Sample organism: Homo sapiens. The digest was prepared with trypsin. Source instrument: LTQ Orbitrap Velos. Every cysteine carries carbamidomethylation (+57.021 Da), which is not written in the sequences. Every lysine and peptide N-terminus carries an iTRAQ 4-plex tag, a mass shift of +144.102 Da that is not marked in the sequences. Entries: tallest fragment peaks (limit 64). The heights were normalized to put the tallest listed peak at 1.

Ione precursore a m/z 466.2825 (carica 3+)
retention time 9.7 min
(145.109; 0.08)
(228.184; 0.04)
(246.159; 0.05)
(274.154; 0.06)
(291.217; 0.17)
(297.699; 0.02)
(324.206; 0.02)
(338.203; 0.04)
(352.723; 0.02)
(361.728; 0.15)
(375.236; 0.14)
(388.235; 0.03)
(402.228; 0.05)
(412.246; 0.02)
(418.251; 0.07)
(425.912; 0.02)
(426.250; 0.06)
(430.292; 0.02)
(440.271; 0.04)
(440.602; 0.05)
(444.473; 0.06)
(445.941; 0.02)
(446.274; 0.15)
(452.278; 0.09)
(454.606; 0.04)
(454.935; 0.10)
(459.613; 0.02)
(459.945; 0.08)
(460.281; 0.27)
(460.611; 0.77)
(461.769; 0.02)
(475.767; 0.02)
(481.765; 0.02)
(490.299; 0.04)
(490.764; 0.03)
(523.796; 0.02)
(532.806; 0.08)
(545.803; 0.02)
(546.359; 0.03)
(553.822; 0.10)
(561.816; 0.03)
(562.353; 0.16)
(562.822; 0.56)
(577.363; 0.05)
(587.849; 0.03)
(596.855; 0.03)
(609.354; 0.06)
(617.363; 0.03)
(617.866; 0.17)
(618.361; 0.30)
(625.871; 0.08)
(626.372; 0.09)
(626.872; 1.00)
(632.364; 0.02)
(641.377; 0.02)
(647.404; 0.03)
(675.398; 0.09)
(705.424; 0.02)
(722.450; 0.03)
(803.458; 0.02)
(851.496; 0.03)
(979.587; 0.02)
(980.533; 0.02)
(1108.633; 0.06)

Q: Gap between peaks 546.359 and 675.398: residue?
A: The spacing comes out at 129.039. That corresponds to glutamate (E), residue mass 129.043.

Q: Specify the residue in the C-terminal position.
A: Lysine, symbol K.

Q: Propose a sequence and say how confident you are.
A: EKEQFRK
Estimated probability: 0.99

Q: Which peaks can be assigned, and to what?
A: 460.611 p-NH3+++; 460.281 p-H2O+++; 291.217 y1+; 562.353 y6++; 361.728 y4++; 375.236 y6+++; 553.822 b6++; 675.398 b3+; 145.109 intact tag; 274.154 b1+; 426.250 y5++; 402.228 b4++; 577.363 y3-NH3+; 246.159 a1+; 338.203 b3++; 722.450 y4+; 647.404 a3+; 851.496 y5+; 546.359 b2+; 475.767 b5++; 297.699 y3++; 705.424 y4-NH3+; 803.458 b4+; 430.292 y2-NH3+